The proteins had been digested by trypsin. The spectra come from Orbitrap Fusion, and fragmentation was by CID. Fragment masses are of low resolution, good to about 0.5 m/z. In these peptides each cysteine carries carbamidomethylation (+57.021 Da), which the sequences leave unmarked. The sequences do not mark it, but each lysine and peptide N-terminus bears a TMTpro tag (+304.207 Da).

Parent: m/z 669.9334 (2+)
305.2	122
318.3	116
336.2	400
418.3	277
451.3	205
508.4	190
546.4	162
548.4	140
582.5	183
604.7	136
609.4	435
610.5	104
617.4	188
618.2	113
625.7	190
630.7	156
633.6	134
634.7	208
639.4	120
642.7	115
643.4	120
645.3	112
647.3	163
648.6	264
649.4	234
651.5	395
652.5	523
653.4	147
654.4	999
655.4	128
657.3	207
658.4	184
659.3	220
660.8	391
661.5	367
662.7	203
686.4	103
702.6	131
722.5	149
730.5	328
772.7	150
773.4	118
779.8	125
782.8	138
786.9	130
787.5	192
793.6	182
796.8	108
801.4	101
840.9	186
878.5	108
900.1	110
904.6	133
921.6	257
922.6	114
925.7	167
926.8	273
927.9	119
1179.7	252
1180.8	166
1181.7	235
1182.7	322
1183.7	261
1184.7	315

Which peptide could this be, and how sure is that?
IQAITGK (0.98)

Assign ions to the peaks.
b1 418.3, y1 451.3, y2 508.4, b2 546.4, y3 609.4, y3 M+1 610.5, b3 617.4, precursor-H2O++ 660.8, y4 722.5, b4 730.5, y5 793.6, y6-NH3 904.6, y6 921.6, y6 M+1 922.6

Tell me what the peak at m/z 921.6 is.
m/z 921.6 is y6: the last 6 residues (QAITGK), charge 1+.

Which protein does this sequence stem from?
Bromodomain adjacent to zinc finger domain protein 2A (BAZ2A, Q9UIF9), residues 645 to 651 (not unique: other genes encoding it, 1).